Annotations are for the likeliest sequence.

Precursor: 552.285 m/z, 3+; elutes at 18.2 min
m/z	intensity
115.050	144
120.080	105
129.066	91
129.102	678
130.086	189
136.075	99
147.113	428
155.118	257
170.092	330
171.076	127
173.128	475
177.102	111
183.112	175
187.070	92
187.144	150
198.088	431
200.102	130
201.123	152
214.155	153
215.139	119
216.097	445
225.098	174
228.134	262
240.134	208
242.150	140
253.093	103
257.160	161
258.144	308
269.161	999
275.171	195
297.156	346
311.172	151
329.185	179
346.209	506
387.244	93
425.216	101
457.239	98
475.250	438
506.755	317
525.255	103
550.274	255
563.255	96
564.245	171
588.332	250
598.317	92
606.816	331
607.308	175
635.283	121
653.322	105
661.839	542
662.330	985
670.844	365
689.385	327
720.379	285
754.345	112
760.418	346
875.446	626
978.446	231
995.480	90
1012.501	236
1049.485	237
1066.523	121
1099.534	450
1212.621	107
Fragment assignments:
662.330 → y12-NH3²⁺
129.102 → y1-H2O
875.446 → y8
661.839 → y12-H2O²⁺
346.209 → y3
173.128 → int TV-CO
1099.534 → y10
216.097 → b3
475.250 → y4
198.088 → b3-H2O
147.113 → y1
670.844 → y12²⁺
760.418 → y7
297.156 → b4-H2O
606.816 → y11²⁺
689.385 → y6
506.755 → y9²⁺
258.144 → y2-NH3
720.379 → y13²⁺
228.134 → int VQ
550.274 → y10²⁺
588.332 → y5
1049.485 → b11-H2O
1012.501 → y9
275.171 → y2
130.086 → y1-NH3
329.185 → y3-NH3
183.112 → int TV-H2O
225.098 → int SH
257.160 → y2-H2O
214.155 → int QL-CO
201.123 → int TV
187.144 → int TI-CO
115.050 → b2
242.150 → int QL
200.102 → int AQ
215.139 → int TI
1212.621 → y11
525.255 → b11-H2O²⁺
253.093 → int HD
425.216 → b5-H2O
457.239 → y4-H2O
187.070 → int DA
995.480 → y9-NH3
Putative peptide: GGTVQLSHDATIEAQK
Match probability: 0.99
Other candidates: -
Bonds covered: 14 of 15 | From protein: Phosphate acetyltransferase (pta, E6MEW4) | Taxon: Pseudoramibacter alactolyticus | Measured neutral mass: 1653.833 Da | Residues the ladder does not order: none

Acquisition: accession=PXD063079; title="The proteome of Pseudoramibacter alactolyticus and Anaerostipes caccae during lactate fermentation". The study covers Anaerostipes caccae and Pseudoramibacter alactolyticus. Proteomics of the chain-elongating bacteria Pseudoramibacter alactolyticus and Anaerostipes caccae grown on lactate with added acetate. For P. alactolyticus, the effect of leaving out acetate on the soluble proteome was also tested by comparing cultures grown on lactate with and without acetate. Recorded for this sample: material: cells; time: mid-exponential phase. Proteolysis: trypsin. The peptide ions were fragmented by HCD; the mass spectrometer was Q Exactive.